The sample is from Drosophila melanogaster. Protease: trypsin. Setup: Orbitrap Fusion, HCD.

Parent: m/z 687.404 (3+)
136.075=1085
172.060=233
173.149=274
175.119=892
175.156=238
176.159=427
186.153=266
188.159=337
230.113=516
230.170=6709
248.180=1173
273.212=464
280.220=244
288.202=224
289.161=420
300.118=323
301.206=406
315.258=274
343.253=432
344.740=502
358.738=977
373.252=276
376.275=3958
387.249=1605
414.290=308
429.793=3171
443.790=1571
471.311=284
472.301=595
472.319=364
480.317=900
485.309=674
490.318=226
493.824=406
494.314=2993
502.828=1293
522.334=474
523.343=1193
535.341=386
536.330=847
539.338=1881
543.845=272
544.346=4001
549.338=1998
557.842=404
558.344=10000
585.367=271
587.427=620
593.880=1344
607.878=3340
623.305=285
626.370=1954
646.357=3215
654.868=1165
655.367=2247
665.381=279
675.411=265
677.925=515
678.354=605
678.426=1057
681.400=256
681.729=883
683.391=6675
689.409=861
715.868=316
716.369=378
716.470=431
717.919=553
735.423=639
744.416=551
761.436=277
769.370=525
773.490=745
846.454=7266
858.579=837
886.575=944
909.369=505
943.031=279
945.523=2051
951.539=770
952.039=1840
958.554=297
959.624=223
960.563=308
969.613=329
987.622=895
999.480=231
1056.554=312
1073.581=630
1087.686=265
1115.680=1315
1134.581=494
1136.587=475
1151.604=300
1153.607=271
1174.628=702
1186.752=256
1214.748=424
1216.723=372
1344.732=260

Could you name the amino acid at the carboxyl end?
The residue is lysine (K).

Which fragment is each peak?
[(376.275, "y1"), (539.338, "y2"), (626.370, "y3"), (683.391, "y4"), (846.454, "y5"), (945.523, "y6"), (1073.581, "y7"), (1174.628, "y8"), (1344.732, "y10"), (587.427, "b1"), (716.470, "b2"), (358.738, "b2 2+"), (773.490, "b3"), (387.249, "b3 2+"), (886.575, "b4"), (443.790, "b4 2+"), (987.622, "b5"), (494.314, "b5 2+"), (1115.680, "b6"), (558.344, "b6 2+"), (1214.748, "b7"), (607.878, "b7 2+"), (689.409, "b8 2+"), (717.919, "b9 2+"), (761.436, "b10 2+"), (665.381, "y4-H2O"), (1056.554, "y7-NH3"), (969.613, "b5-H2O"), (485.309, "b5-H2O 2+"), (549.338, "b6-H2O 2+"), (858.579, "a4"), (959.624, "a5"), (1087.686, "a6"), (1186.752, "a7"), (681.400, "precursor-H2O 3+"), (681.729, "precursor-NH3 3+"), (230.113, "int(TQ)"), (136.075, "imm. Y"), (230.170, "cleaved tag")]

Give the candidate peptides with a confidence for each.
(+229.16)-K(+229.16)EGITQVYGSYK(+229.16) - 0.99